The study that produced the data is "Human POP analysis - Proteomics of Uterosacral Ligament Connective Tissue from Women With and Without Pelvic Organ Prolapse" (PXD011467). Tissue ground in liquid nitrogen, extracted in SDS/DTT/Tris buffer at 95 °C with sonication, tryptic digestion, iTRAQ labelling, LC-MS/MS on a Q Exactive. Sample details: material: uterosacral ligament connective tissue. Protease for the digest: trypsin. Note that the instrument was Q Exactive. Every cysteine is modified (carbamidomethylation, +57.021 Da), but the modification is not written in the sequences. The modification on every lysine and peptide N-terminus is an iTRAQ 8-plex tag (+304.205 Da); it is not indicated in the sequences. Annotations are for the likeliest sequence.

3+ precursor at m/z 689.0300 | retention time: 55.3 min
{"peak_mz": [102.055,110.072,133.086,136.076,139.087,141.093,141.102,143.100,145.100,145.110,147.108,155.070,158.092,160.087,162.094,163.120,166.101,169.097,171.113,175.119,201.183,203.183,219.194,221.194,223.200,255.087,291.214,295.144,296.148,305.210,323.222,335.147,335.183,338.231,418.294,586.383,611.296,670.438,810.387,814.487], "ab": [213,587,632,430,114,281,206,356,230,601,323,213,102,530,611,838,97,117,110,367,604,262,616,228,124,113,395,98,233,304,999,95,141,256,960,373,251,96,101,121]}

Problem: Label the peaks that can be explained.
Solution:
y1 +R	175.119
y2 +C	335.147
y4 +YL	611.296
y6 +AQ	810.387
b1 +L	418.294
b3 +PA	586.383
b5 +VE	814.487
y1-NH3	158.092
Imm-E	102.055
Imm-Y	136.076
whole tag	305.210

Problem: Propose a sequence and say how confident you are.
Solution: LPAVEPTDQAQYLCR
Certainty: firm, 99%

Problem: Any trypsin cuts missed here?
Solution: No, none.